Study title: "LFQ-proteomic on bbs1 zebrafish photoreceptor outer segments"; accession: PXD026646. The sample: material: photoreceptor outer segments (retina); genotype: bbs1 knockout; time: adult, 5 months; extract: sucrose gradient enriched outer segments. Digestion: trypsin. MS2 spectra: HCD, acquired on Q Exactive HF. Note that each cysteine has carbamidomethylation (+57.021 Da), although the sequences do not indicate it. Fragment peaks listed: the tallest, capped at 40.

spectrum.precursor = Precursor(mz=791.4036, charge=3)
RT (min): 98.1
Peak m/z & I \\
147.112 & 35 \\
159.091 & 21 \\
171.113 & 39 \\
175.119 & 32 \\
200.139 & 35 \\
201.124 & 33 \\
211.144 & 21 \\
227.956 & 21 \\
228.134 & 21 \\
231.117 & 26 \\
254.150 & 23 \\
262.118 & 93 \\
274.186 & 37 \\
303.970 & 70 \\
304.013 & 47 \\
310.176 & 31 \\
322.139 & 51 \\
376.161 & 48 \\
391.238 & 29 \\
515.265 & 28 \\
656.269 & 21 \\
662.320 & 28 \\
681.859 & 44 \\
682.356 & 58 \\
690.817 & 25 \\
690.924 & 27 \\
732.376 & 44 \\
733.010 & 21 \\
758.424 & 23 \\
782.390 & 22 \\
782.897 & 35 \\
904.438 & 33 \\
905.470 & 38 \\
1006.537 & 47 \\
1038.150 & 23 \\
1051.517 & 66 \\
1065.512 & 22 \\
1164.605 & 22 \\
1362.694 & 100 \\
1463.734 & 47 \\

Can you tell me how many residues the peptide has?
Its length is 21 residues.

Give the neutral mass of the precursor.
That works out to 2371.189 Da: (m/z − 1.00728) × 3.

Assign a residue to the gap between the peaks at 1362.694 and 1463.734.
The step is 101.040; threonine (T) has residue mass 101.048 and matches it.

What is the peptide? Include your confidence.
FNNLSYAVTPTLFLEFHGSSK 99%

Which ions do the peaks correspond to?
147.112	y1
262.118	b2
322.139	internal SYA
376.161	b3
515.265	y5
662.320	y6
681.859	y12++
682.356	y12++ iso1
732.376	y13++
904.438	y8
1051.517	y9
1164.605	y10
1362.694	y12
1463.734	y13

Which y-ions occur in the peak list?
y1, y5, y6, y8, y9, y10, y12 and y13.

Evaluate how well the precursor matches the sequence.
The calculated m/z is 791.4022, so the error is +1.7 ppm.